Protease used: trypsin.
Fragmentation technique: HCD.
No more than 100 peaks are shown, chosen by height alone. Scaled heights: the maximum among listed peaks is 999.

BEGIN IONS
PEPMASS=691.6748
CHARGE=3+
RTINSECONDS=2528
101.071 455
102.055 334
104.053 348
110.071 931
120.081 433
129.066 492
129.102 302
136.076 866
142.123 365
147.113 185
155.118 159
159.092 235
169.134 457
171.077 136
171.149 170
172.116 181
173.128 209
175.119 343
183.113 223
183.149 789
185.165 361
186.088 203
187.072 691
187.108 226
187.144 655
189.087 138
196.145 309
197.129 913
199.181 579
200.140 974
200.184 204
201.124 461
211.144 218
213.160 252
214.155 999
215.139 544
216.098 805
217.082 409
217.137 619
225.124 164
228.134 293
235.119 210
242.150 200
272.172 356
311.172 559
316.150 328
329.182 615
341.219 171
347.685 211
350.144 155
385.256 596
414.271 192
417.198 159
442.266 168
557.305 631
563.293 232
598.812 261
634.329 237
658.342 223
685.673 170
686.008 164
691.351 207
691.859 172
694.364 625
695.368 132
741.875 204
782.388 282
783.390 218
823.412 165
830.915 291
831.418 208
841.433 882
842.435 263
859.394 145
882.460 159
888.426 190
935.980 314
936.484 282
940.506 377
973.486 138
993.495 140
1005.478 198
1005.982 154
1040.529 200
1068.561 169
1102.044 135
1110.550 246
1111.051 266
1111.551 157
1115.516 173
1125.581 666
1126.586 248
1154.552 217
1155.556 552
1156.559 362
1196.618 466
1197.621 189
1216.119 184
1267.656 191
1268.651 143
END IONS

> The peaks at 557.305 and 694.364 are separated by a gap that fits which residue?
Here the gap is 137.059, a match for histidine (H) with its residue mass of 137.059.

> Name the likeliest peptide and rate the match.
* QIGEYTNAAGQVFHGDIPR	99%

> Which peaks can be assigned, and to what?
a2 (214.155), imm. H (110.071), y7 (841.433), imm. Y (136.076), y10 (1125.581), y5 (557.305), y6 (694.364), y3 (385.256), y11 (1196.618), a1 (101.071), imm. F (120.081), y8 (940.506), y2 (272.172), y1 (175.119), imm. E (102.055), y7 isotope (842.435), y11++ (598.812), y10 isotope (1126.586), y12++ (634.329), y10++ (563.293), y6++ (347.685), y14++ (741.875), b2 (242.150), y12 (1267.656), y11 isotope (1197.621), b11-H2O (1115.516), parent-H2O+++ (685.673), y9 (1068.561), y15++ (823.412), b2-NH3 (225.124), parent-H2O+++ isotope (686.008), b8-H2O (859.394), y12 isotope (1268.651), y6 isotope (695.368)

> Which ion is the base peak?
For m/z 214.155, the assignment is a2: the first 2 residues (QI), charge 1+, minus CO.

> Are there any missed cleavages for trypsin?
Count: 0.

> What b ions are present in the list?
b2.